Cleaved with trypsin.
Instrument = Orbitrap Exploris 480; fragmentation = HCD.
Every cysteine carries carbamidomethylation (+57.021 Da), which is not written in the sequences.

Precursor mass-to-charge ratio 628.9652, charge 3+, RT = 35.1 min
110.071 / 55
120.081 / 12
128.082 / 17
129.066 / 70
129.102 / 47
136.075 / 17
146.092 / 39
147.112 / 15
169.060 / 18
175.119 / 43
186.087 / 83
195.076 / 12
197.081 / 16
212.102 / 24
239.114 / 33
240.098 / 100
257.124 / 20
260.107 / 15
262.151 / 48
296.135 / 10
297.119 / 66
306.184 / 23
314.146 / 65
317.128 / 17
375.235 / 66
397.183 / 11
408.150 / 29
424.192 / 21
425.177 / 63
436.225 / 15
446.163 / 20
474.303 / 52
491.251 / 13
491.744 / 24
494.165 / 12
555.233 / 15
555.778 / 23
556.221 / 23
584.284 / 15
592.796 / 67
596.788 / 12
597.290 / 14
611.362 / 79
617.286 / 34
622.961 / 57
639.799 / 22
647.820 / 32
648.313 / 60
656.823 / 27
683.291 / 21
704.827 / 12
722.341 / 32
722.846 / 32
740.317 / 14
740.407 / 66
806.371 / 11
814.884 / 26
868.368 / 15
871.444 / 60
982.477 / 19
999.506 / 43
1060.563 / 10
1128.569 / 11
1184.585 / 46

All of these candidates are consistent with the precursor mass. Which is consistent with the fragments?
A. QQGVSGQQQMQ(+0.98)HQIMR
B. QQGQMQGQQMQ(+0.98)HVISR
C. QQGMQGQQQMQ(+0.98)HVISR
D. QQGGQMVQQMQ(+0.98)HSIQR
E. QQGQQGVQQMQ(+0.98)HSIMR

Option B: QQGQMQGQQMQ(+0.98)HVISR. How many b and y ions does each candidate match? 4 for A, 17 for B, 14 for C, 4 for D and 6 for E.

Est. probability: 99%
Peaks accounted for: 110.07 imm H, 175.12 y1, 186.09 QG internal, 239.11 b2-H2O, 240.10 b2-NH3, 257.12 b2, 260.11 QM internal, 262.15 y2, 296.14 b3-H2O, 297.12 b3-NH3, 306.18 y5²⁺, 314.15 b3, 317.13 GQM internal, 375.24 y3, 424.19 b4-H2O, 425.18 b4-NH3, 436.23 y7²⁺, 474.30 y4, 491.25 y8-H2O²⁺, 491.74 y8-NH3²⁺, 555.23 b5-H2O, 556.22 b5-NH3, 584.28 y10-NH3²⁺, 592.80 y10²⁺, 611.36 y5, 622.96 p-H2O³⁺, 647.82 y11-H2O²⁺, 648.31 y11-NH3²⁺, 656.82 y11²⁺, 683.29 b6-H2O, 722.34 y12²⁺, 722.85 y12²⁺ isotope, 740.32 b7-H2O, 740.41 y6, 806.37 y14-NH3²⁺, 814.88 y14²⁺, 868.37 b8-H2O, 871.44 y7, 982.48 y8-NH3, 999.51 y8, 1184.59 y10